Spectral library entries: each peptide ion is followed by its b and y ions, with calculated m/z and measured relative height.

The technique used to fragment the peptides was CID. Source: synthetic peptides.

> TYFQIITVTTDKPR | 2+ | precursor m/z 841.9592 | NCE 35
265.118 7 b2
272.172 8 y2
400.267 36 y3
412.187 7 b3
515.294 6 y4
540.245 16 b4
572.340 4 y10++
616.341 18 y5
636.370 22 y11++
653.329 25 b5
706.377 1 b12++
709.904 46 y12++
717.389 65 y6
766.413 12 b6
791.435 4 y13++
816.457 35 y7
867.461 4 b7
917.505 91 y8
966.529 6 b8
1030.589 100 y9
1067.577 3 b9
1143.673 35 y10
1168.625 1 b10
1271.732 11 y11
1283.652 4 b11
1411.747 1 b12
1418.800 5 y12
1508.800 1 b13

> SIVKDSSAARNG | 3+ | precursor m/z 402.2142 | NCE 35
190.082 1 y2
201.123 12 b2
209.114 1 y4++
214.647 1 b4++
244.632 4 y5++
272.160 1 b5++
288.148 1 y6++
300.192 1 b3
315.676 1 b6++
331.664 1 y7++
346.183 2 y3
359.193 2 b7++
389.178 1 y8++
394.711 1 b8++
417.220 9 y4
428.287 1 b4
430.230 1 b9++
453.225 3 y9++
488.258 4 y5
502.760 100 y10++
508.280 1 b10++
543.314 1 b5
559.302 1 y11++
565.302 1 b11++
575.290 1 y6
630.346 1 b6
662.322 1 y7
717.378 2 b7
777.349 1 y8
788.415 1 b8

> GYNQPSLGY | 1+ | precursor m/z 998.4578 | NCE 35
335.135 1 b3
352.187 3 y3
439.219 1 y4
463.194 3 b4
536.271 100 y5
560.246 2 b5
647.278 6 b6
664.330 7 y6
760.362 76 b7
778.373 9 y7
817.384 31 b8
941.436 1 y8

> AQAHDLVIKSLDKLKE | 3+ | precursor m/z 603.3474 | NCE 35
195.123 1 y3++
200.103 6 b2
259.171 1 y4++
262.117 1 b5++
271.140 3 b3
276.155 4 y2
368.193 1 b7++
373.226 1 y6++
389.239 2 y3
408.199 4 b4
416.742 7 y7++
424.735 1 b8++
480.790 6 y8++
517.334 14 y4
523.226 8 b5
532.298 6 b10++
537.332 22 y9++
586.866 3 y10++
588.840 4 b11++
632.361 8 y5
636.310 5 b6
643.408 7 y11++
646.354 15 b12++
700.922 6 y12++
710.401 6 b13++
735.378 17 b7
745.445 6 y6
766.943 23 b14++
769.451 32 y13++
804.970 100 y14++
830.991 9 b15++
832.477 27 y7
848.462 24 b8
868.999 1 y15++
960.572 6 y8
976.557 3 b9
1063.589 1 b10
1073.656 2 y9
1172.725 1 y10
1176.674 1 b11
1285.809 1 y11
1291.700 1 b12
1400.836 1 y12
1419.795 1 b13
1532.880 1 b14

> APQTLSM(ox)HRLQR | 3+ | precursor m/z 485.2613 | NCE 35
169.097 8 b2
175.119 3 y1
286.685 1 y4++
297.156 1 b3
303.178 1 y2
355.214 3 y5++
398.203 6 b4
416.262 1 y3
428.732 4 y6++
441.711 4 b8++
472.248 42 y7++
511.287 7 b5
519.761 3 b9++
528.790 26 y8++
572.363 1 y4
576.303 1 b10++
579.314 85 y9++
598.320 2 b6
640.332 2 b11++
643.343 100 y10++
691.870 5 y11++
709.422 1 y5
745.355 1 b7
856.457 1 y6

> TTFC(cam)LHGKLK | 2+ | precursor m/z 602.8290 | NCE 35
203.103 7 b2
260.197 14 y2
348.232 1 y6++
350.171 2 b3
388.292 7 y3
428.247 7 y7++
445.313 39 y4
473.234 5 b8++
501.781 100 y8++
510.202 7 b4
529.776 20 b9++
552.305 24 y9++
582.372 48 y5
623.286 3 b5
695.456 25 y6
760.345 25 b6
817.366 9 b7
855.487 30 y7
945.461 27 b8
1002.555 36 y8
1058.545 58 b9
1103.603 1 y9

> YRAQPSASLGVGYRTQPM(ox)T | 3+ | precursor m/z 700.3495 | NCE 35
260.137 1 b4++
267.101 1 y2
320.172 1 b2
352.180 1 b6++
364.154 16 y3
375.184 1 y6++
391.209 1 b3
431.214 1 b8++
456.716 1 y7++
485.227 1 y8++
487.756 1 b9++
492.212 1 y4
516.267 2 b10++
519.267 1 b4
534.761 1 y9++
563.271 1 y10++
565.801 6 b11++
593.260 2 y5
594.312 4 b12++
616.320 3 b5
619.814 1 y11++
663.330 1 y12++
675.844 2 b13++
703.352 1 b6
742.364 1 y14++
749.361 2 y6
753.894 8 b14++
774.389 1 b7
790.891 1 y15++
804.418 4 b15++
854.920 1 y16++
861.421 1 b8
868.447 100 b16++
890.438 1 y17++
912.424 3 y7
916.974 1 b17++
968.489 1 y18++
969.446 4 y8
974.505 1 b9
990.491 1 b18++
1031.527 1 b10
1068.514 1 y9
1125.536 1 y10
1130.595 1 b11
1187.617 1 b12
1238.620 1 y11
1325.652 1 y12

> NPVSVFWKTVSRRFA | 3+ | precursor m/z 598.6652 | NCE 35
197.116 1 y3++
212.103 2 b2
237.123 1 y2
275.166 1 y4++
311.171 5 b3
368.217 1 y6++
393.224 1 y3
398.203 2 b4
418.741 3 y7++
497.272 6 b5
530.285 1 b9++
549.326 4 y4
575.828 18 y9++
623.335 1 b11++
636.358 1 y5
644.340 1 b6
649.362 19 y10++
698.896 20 y11++
701.385 4 b12++
735.426 3 y6
742.412 100 y12++
779.436 2 b13++
791.946 33 y13++
830.420 2 b7
836.474 1 y7
840.473 7 y14++
852.970 4 b14++
958.515 1 b8
964.569 1 y8
1059.562 1 b9
1150.648 1 y9
1245.663 1 b11
1401.764 1 b12

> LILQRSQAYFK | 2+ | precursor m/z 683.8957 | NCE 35
227.175 5 b2
294.181 30 y2
340.259 1 b3
372.190 3 y6++
420.259 1 b7++
450.240 1 y7++
455.777 5 b8++
457.245 20 y3
468.318 1 b4
514.270 6 y8++
528.282 16 y4
537.309 3 b9++
570.812 40 y9++
610.843 3 b10++
624.419 12 b5
627.354 11 y10++
656.340 7 y5
711.451 5 b6
743.372 8 y6
839.510 18 b7
899.473 9 y7
910.547 41 b8
1027.532 11 y8
1073.610 100 b9
1140.616 18 y9
1220.679 42 b10

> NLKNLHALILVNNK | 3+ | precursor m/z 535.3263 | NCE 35
188.103 1 y3++
228.134 16 b2
237.637 1 y4++
261.156 2 y2
294.179 2 y5++
350.721 2 y6++
356.229 2 b3
360.711 36 b6++
375.199 12 y3
396.230 75 b7++
407.263 1 y7++
442.782 2 y8++
452.772 80 b8++
470.272 2 b4
474.267 41 y4
509.314 40 b9++
511.311 10 y9++
565.856 23 b10++
567.853 2 y10++
583.356 5 b5
587.351 68 y5
615.390 14 b11++
624.875 17 y11++
672.411 9 b12++
688.922 100 y12++
700.435 72 y6
720.415 11 b6
729.433 11 b13++
745.464 9 y13++
791.452 6 b7
813.519 45 y7
884.556 35 y8
904.536 3 b8
1017.620 2 b9
1021.615 1 y9
1130.704 1 b10
1134.699 1 y10
1229.773 1 b11
1248.742 1 y11
1343.816 1 b12

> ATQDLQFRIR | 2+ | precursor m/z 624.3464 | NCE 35
175.119 1 y1
288.203 4 y2
301.151 1 b3
360.219 1 y5++
416.178 3 b4
416.761 100 y6++
444.304 2 y3
474.275 6 y7++
480.749 1 b8++
537.291 1 b9++
538.304 6 y8++
588.828 6 y9++
591.373 5 y4
657.320 1 b6
719.431 3 y5
804.389 1 b7
832.515 3 y6
947.542 2 y7
960.490 8 b8
1073.574 9 b9
1075.601 1 y8
1176.648 1 y9